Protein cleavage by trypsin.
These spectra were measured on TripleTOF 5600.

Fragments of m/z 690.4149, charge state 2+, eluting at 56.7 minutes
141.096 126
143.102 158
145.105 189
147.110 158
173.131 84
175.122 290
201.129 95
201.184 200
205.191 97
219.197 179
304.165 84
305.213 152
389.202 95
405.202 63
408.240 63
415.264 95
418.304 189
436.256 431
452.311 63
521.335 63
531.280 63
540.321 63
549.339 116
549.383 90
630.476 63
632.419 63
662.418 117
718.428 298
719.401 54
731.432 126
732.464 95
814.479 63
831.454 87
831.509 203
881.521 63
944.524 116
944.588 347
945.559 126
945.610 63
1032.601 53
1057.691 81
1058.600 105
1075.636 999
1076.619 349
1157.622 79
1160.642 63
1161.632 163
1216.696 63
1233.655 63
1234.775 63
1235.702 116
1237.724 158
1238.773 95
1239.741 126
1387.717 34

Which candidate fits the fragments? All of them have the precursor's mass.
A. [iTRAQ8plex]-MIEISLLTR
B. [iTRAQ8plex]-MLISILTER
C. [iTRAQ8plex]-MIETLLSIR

Option B. The counts of b and y ions that match are 5 for A, 8 for B and 5 for C.

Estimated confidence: 0.99
Identified fragments: 175.12: y1, 304.17: y2, 305.21: whole tag, 405.20: y3, 436.26: b1, 521.34: a2, 549.34: b2, 662.42: b3, 718.43: y6, 731.43: b4-18, 814.48: y7-17, 831.51: y7, 944.59: y8